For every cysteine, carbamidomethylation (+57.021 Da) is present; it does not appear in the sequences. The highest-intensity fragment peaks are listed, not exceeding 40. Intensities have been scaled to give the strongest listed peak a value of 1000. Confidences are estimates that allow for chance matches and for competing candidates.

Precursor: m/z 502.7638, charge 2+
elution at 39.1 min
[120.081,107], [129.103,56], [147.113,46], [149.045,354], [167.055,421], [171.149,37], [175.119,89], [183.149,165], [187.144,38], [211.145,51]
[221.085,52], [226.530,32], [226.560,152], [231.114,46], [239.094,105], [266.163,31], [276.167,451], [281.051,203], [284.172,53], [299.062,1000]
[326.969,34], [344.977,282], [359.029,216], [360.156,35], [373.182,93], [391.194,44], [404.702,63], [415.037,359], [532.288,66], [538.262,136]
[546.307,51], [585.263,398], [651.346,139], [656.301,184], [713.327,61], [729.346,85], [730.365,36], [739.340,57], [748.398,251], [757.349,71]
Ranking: {"(pyro)-QFTLFTHK": "strong"}
Theoretical neutral mass: 1003.5127 Da
Precursor error: +0.3 ppm
Cleavages seen: 4 of 7
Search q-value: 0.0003
Protein: glutathione transferase (FOMPIDRAFT_145952, S8EYW8)
Protein positions: 6-13
Measured neutral mass: 1003.513 Da
Residues the ladder does not order: Q1-T3, F5-T6
Ions assigned:
120.081 → imm. F
129.103 → y1-H2O
147.113 → y1
231.114 → a2
266.163 → y2-H2O
284.172 → y2
360.156 → b3
532.288 → y4
Likely also present: RSEPDATPLFDTR (3+), giving y1 175.119, y2 276.167, b3 373.182, y3 391.194, y4 538.262, b5 585.263, y5 651.346, b6 656.301, y6 748.398, b7 757.349

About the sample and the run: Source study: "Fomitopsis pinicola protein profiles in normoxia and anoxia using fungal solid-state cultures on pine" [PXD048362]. The biological material was derived from Fomitopsis pinicola. Protease used: trypsin. Note that the instrument was Orbitrap Exploris 480.